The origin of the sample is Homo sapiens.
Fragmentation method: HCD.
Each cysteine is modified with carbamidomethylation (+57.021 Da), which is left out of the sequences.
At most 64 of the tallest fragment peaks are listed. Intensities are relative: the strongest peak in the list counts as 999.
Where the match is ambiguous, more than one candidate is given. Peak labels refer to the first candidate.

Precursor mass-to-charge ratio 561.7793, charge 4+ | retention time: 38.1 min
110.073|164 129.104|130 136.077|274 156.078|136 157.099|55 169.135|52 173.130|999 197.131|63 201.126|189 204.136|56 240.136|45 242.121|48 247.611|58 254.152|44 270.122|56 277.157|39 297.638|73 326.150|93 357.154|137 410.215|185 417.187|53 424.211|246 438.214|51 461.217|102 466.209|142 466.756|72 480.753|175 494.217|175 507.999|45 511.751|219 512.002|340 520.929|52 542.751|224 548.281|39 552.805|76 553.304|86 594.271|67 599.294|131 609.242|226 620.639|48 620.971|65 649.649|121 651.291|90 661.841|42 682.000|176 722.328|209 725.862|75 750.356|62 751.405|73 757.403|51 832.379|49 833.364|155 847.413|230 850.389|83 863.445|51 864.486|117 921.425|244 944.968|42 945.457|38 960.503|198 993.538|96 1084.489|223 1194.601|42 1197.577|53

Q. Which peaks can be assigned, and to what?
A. 110.073: H immonium, 136.077: Y immonium, 156.078: y1, 169.135: int PV-CO, 173.130: a2, 197.131: int PV, 201.126: b2, 247.611: y5++, 254.152: int GPV, 270.122: y3, 277.157: int IY, 357.154: y4, 417.187: y8-NH3++, 461.217: y9++, 466.209: int PSGSH, 494.217: y5, 511.751: y20++++, 512.002: y20++++ 13C, 542.751: y10++, 594.271: int PSGSHQ, 599.294: y11++, 609.242: y6, 620.639: y18+++, 620.971: y18+++ 13C, 649.649: y19+++, 682.000: y20+++, 722.328: y7, 725.862: y14++, 832.379: y8-H2O, 833.364: y8-NH3, 850.389: y8, 921.425: y9, 1084.489: y10, 1197.577: y11

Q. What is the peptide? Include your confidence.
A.
* SLPSGSHQGPVIYAQLDHSGGH (99%)